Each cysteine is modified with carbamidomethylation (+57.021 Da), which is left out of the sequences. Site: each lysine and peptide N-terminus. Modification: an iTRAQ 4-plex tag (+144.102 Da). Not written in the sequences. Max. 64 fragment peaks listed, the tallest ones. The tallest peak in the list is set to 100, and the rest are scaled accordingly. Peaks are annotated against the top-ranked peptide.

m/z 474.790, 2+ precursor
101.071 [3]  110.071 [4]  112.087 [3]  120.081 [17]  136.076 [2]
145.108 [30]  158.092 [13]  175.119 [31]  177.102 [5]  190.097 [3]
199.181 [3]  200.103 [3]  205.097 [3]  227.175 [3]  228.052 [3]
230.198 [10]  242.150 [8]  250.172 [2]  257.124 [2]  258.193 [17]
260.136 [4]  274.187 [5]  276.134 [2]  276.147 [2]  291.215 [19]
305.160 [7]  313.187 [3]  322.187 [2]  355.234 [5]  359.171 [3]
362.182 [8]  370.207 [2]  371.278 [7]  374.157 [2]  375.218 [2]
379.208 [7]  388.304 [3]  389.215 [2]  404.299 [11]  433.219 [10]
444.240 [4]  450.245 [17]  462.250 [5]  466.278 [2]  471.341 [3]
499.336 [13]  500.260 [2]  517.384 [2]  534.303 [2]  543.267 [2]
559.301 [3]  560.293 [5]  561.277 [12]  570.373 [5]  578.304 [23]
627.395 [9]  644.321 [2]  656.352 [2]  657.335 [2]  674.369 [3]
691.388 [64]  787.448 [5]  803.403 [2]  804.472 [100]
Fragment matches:
| m/z | ion |
|---|---|
| 101.071 | Imm-Q |
| 112.087 | Imm-R-NH3 |
| 120.081 | Imm-F |
| 145.108 | intact tag |
| 158.092 | y_1-NH3 |
| 175.119 | y_1 |
| 177.102 | internal-GF-CO |
| 200.103 | internal-QA |
| 205.097 | internal-GF |
| 230.198 | a_1 |
| 242.150 | internal-LQ |
| 257.124 | internal-QAG |
| 258.193 | b_1 |
| 276.134 | internal-AGF |
| 305.160 | y_2-NH3 |
| 313.187 | internal-LQA |
| 322.187 | y_2 |
| 362.182 | y_3-NH3 |
| 370.207 | internal-LQAG |
| 371.278 | b_2 |
| 379.208 | y_3 |
| 433.219 | y_4-NH3 |
| 450.245 | y_4 |
| 466.278 | precursor-NH3++ |
| 471.341 | a_3 |
| 499.336 | b_3 |
| 561.277 | y_5-NH3 |
| 570.373 | b_4 |
| 578.304 | y_5 |
| 627.395 | b_5 |
| 691.388 | y_6 |
Best hit: LLQAGFR 0.99
PTMs: only the fixed ones | Matched intensity: 61% | Precursor neutral mass: 947.565 Da | Order not shown by the fragments: none

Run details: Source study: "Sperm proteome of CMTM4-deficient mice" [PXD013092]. Biological source: Mus musculus. Experimental condition: material: sperm; itraq mix: Cmtm4 knockout and wild type. Digestion: trypsin. The instrument used was Q Exactive.